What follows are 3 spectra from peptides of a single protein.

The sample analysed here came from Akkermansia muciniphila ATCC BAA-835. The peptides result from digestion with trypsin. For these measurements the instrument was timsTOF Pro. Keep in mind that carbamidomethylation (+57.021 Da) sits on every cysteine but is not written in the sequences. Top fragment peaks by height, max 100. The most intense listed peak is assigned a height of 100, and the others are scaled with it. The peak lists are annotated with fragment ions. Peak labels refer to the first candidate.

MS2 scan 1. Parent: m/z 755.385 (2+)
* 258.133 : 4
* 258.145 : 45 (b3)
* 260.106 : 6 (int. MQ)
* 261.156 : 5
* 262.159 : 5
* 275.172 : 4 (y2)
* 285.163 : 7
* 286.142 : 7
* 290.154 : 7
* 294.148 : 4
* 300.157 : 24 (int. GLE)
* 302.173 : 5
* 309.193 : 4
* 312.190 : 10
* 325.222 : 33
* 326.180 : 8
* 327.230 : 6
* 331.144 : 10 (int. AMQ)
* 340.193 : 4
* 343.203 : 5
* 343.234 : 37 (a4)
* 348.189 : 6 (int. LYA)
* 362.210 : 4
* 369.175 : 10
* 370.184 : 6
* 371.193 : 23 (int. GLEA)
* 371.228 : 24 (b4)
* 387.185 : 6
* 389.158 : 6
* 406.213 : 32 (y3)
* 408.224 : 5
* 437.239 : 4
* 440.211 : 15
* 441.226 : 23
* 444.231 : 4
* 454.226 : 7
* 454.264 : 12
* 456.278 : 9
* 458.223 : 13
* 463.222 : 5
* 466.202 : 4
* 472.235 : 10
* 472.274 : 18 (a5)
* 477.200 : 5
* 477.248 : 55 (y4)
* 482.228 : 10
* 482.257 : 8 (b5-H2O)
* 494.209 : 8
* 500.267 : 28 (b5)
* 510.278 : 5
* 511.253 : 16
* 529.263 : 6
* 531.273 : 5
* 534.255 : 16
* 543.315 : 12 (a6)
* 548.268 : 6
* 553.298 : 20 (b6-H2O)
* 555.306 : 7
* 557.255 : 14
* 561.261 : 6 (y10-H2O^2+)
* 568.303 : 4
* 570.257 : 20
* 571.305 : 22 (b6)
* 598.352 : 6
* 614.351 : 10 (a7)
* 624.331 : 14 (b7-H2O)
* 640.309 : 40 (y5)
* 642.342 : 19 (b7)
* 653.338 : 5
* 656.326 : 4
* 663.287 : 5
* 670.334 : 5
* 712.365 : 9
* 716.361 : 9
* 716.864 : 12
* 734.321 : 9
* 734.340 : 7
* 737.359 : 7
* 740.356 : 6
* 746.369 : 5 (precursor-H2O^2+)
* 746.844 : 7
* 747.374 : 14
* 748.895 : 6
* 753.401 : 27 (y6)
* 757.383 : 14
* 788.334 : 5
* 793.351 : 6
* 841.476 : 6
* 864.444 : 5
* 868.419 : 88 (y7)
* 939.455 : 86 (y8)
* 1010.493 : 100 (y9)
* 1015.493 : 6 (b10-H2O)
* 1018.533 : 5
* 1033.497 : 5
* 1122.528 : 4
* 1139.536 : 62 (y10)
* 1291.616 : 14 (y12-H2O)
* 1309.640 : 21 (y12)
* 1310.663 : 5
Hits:
1) SLGLEAADLYAMQK 0.99

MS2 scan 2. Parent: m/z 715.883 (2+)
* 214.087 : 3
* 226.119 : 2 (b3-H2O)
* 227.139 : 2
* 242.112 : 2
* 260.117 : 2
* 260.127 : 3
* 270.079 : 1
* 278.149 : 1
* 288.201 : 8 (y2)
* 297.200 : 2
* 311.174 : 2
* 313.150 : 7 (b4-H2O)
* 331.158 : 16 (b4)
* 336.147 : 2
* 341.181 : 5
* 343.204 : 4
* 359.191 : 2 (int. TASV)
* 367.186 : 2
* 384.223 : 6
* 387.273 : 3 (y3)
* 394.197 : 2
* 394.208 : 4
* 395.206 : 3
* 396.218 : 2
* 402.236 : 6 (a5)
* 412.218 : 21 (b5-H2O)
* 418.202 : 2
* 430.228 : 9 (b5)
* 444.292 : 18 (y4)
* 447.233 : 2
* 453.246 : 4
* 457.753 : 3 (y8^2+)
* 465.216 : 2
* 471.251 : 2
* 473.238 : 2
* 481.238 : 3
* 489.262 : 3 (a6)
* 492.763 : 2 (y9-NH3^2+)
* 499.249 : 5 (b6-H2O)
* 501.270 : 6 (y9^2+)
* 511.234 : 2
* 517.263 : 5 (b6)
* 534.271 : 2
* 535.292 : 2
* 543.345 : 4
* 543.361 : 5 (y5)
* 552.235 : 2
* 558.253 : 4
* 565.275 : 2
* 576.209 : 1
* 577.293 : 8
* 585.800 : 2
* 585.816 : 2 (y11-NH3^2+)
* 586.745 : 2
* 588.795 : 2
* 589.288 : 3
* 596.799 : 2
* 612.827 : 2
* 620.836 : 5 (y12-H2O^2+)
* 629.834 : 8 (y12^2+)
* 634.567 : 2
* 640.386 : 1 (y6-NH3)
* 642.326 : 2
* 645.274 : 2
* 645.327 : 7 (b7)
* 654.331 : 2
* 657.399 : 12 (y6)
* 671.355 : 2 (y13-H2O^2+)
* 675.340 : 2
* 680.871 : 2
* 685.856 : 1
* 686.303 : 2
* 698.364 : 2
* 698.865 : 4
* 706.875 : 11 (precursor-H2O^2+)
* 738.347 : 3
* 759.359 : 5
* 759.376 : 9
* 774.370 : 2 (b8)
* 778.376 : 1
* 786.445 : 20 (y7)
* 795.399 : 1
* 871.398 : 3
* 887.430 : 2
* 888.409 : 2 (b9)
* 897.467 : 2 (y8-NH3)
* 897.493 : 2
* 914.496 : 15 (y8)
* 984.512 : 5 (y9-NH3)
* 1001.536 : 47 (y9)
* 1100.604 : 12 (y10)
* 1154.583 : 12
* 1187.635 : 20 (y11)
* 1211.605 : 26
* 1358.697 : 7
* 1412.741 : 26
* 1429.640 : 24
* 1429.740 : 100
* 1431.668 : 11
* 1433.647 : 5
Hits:
1) ATASVSQENVGVIR 0.99

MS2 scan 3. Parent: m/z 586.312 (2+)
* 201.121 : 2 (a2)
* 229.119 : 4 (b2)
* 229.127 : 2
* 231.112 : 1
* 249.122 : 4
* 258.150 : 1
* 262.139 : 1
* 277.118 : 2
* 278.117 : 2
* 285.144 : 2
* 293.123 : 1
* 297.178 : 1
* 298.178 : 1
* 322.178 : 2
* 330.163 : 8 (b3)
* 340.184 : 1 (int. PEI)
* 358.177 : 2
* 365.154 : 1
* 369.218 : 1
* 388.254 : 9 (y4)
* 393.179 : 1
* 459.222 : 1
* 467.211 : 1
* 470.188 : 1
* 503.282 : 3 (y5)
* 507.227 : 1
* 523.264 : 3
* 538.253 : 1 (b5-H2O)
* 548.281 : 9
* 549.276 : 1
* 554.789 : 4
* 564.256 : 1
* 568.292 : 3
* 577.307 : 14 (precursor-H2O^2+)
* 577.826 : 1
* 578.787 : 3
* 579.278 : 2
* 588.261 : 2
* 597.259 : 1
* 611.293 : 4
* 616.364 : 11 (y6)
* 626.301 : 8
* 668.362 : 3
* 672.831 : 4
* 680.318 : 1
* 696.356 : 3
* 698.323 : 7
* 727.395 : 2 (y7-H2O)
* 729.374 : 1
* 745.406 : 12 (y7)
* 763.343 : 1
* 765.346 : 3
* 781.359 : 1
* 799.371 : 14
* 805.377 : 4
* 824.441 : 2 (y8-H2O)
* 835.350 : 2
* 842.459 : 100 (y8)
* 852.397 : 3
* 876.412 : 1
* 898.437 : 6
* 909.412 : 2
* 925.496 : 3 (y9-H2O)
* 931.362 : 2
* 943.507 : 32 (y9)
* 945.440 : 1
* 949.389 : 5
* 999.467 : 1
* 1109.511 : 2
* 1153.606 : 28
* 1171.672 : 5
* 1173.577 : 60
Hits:
1) DLTPEIDAGLK 0.99

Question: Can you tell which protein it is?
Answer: ATP synthase subunit alpha (atpA, B2UNX6).

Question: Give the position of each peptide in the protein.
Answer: ATASVSQENVGVIR (15-28), SLGLEAADLYAMQK (438-451), DLTPEIDAGLK (489-499).

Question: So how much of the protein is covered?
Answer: 39 of the 510 residues, or 8%.